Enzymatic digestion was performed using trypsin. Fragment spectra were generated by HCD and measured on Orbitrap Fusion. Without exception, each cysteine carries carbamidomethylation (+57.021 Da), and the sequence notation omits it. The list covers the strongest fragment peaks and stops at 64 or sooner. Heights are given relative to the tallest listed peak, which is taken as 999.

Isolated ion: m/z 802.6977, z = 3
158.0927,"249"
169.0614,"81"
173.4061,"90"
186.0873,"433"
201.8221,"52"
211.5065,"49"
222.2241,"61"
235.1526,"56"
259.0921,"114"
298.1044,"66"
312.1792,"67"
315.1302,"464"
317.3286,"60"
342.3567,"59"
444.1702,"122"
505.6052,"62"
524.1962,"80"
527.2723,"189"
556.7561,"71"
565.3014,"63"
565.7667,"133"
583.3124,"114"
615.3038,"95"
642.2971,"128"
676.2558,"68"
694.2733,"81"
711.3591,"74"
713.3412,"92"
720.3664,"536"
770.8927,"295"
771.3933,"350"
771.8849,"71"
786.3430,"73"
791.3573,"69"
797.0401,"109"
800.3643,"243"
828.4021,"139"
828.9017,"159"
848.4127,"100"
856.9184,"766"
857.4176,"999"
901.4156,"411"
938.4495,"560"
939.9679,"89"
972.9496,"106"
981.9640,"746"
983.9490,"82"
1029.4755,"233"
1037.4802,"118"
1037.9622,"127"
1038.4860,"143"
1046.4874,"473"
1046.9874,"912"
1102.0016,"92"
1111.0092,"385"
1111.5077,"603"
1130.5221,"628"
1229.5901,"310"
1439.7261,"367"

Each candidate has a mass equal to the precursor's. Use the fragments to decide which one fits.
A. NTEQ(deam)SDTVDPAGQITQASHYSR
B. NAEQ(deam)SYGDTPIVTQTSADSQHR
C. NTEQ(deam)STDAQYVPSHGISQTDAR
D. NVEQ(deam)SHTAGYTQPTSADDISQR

B. Ion matches (b and y): 1 for A, 24 for B, 1 for C and 0 for D.

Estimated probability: 0.99
Peak labels: 158.0927 = a2, 169.0614 = b2-NH3, 186.0873 = b2, 259.0921 = internal EQ(deam), 298.1044 = b3-NH3, 312.1792 = y2, 315.1302 = b3, 444.1702 = b4, 527.2723 = y4, 556.7561 = y10-H2O^2+, 565.7667 = y10^2+, 615.3038 = y11^2+, 642.2971 = y5, 676.2558 = b6-H2O, 694.2733 = b6, 711.3591 = y13-H2O^2+, 713.3412 = y6, 720.3664 = y13^2+, 770.8927 = y14^2+, 771.3933 = y14^2+ 13C, 800.3643 = y7, 828.4021 = y15^2+, 828.9017 = y15^2+ 13C, 848.4127 = y16-NH3^2+, 856.9184 = y16^2+, 857.4176 = y16^2+ 13C, 901.4156 = y8, 938.4495 = y17^2+, 972.9496 = y18-H2O^2+, 981.9640 = y18^2+, 1029.4755 = y9, 1037.4802 = y19-H2O^2+, 1037.9622 = y19-NH3^2+, 1046.4874 = y19^2+, 1046.9874 = y19^2+ 13C, 1102.0016 = y20-H2O^2+, 1111.0092 = y20^2+, 1111.5077 = y20^2+ 13C, 1130.5221 = y10, 1229.5901 = y11, 1439.7261 = y13